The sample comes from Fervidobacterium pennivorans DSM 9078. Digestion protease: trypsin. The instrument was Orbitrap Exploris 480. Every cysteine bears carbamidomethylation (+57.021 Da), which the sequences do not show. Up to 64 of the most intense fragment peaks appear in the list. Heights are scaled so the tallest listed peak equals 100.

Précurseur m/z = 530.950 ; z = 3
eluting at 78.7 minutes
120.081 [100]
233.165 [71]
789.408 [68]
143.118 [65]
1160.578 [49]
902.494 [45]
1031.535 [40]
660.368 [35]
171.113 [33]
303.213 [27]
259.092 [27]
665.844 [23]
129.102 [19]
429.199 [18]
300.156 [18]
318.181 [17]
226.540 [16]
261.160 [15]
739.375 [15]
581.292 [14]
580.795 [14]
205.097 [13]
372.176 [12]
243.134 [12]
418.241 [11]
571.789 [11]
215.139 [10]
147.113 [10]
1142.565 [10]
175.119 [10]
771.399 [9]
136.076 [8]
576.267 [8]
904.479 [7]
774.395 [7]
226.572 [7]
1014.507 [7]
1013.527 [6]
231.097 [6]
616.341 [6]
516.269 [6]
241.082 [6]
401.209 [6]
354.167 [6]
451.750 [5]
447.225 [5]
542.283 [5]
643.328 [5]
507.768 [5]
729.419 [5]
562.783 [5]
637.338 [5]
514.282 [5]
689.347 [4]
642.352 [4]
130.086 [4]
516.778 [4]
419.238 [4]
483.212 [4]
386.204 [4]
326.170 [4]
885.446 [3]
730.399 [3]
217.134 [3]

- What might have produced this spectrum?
  IFGIEEIEEIDRK (near certain, 99%)

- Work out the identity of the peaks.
  120.08 -> immonium F, 129.10 -> y1-H2O+, 130.09 -> y1-NH3+, 143.12 -> int GI-CO, 147.11 -> y1+, 171.11 -> int GI, 205.10 -> int FG, 215.14 -> int IE-CO, 231.10 -> int EE-CO, 233.17 -> a2+, 241.08 -> int EE-H2O, 243.13 -> int IE, 259.09 -> int EE, 261.16 -> b2+, 300.16 -> int GIE, 303.21 -> y2+, 318.18 -> b3+, 354.17 -> int IEE-H2O, 372.18 -> int IEE, 386.20 -> y6-H2O++, 401.21 -> y3-NH3+, 418.24 -> y3+, 429.20 -> int GIEE, 447.23 -> int FGIE, 451.75 -> y7++, 516.27 -> y8++, 571.79 -> y9-H2O++, 580.80 -> y9++, 581.29 -> y9++ iso1, 637.34 -> y10++, 642.35 -> y5-H2O+, 660.37 -> y5+, 665.84 -> y11++, 689.35 -> b6+, 739.38 -> y12++, 771.40 -> y6-H2O+, 789.41 -> y6+, 902.49 -> y7+, 1013.53 -> y8-H2O+, 1014.51 -> y8-NH3+, 1031.54 -> y8+, 1142.57 -> y9-H2O+, 1160.58 -> y9+

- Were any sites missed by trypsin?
  1 (after R12).

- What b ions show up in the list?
  b2, b3 and b6.

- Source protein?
  PAS domain S-box (Ferpe_1899, H9UEK5), residues 53 to 65.

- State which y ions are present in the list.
  y1, y2, y3, y5, y6, y7, y8, y9, y10, y11 and y12.